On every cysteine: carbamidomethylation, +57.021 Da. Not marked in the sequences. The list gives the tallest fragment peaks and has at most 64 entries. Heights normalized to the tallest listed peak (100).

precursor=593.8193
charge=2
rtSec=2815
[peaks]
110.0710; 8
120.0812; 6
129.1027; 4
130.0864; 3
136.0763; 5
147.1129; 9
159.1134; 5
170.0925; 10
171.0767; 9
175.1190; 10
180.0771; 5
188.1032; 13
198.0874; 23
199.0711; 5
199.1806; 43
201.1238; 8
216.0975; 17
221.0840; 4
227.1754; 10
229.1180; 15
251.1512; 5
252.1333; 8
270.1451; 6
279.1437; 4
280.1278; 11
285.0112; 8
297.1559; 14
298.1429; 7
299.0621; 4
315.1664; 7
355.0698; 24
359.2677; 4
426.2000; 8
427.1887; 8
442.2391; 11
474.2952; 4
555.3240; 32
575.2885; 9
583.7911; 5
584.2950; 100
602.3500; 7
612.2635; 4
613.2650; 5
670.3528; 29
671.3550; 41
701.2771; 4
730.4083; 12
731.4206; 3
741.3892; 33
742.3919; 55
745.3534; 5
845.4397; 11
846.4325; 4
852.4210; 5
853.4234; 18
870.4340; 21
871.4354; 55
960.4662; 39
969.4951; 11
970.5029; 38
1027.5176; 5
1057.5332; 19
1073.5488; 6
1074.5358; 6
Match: LLDDGAGADVIK
Estimated confidence: high, 99%
Modifications: none
Molecular formula: C51H87N13O19
Calculated monoisotopic mass: 1185.6241 Da
Mass error: -0.1 ppm
Matched intensity: 16%
Protein match: Calcium-activated chloride channel regulator 2 (CLCA2, Q9UQC9)
Location: 656-667
Matched peaks: 199.1806 (a_2); 960.4662 (y_10); 730.4083 (y_8); 845.4397 (y_9); 227.1754 (b_2); 147.1129 (y_1); 602.3500 (y_6); 1073.5488 (y_11); 359.2677 (y_3); 129.1027 (y_1-H2O); 474.2952 (y_4); 130.0864 (y_1-NH3)

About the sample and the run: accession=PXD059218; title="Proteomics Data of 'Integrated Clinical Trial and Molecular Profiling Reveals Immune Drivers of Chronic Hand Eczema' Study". The sample derives from Homo sapiens. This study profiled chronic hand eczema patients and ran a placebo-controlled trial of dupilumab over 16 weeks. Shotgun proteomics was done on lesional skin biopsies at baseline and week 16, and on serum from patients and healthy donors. Digestion enzyme: trypsin. Measured on Orbitrap Exploris 480 (HCD).